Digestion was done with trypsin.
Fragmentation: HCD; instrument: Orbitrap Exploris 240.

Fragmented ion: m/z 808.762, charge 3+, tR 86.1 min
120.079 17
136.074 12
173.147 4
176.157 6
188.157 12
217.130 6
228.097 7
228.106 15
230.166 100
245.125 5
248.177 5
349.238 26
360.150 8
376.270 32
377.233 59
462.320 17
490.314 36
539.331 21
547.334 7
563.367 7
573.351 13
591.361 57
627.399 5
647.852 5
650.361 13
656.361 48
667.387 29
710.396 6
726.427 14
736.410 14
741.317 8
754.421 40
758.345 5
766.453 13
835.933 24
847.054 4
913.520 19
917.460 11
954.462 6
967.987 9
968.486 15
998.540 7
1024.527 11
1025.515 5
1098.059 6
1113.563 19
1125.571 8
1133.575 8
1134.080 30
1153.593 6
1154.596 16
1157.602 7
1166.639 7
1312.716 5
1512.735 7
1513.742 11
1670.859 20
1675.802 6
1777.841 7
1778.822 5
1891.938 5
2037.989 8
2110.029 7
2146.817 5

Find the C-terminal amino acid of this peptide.
Lysine, written K.

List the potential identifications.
{"(+229.16)-FITYPFDQNRFVQYK(+229.16)": "99%"}

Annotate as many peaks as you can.
y1	376.270
y2	539.331
y3	667.387
y4	766.453
y5	913.520
y8^2	656.361
y11	1670.859
y11^2	835.933
y12^2	917.460
y13^2	967.987
y14^2	1024.527
b1	377.233
b2	490.314
b3	591.361
b4	754.421
b6	998.540
b7	1113.563
y3-17	650.361
y7-17	1166.639
y8-17^2	647.852
b3-18	573.351
b4-18	736.410
a1	349.238
a2	462.320
a3	563.367
a4	726.427
internal PF-28	217.130
internal PF	245.125
internal PFD	360.150
internal PFDQNR	758.345
Imm-F	120.079
Imm-Y	136.074
tag ion	230.166
y13^2 13C	968.486

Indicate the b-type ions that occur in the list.
b1, b2, b3, b4, b6 and b7.

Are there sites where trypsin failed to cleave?
Count: 1. Location: after R10.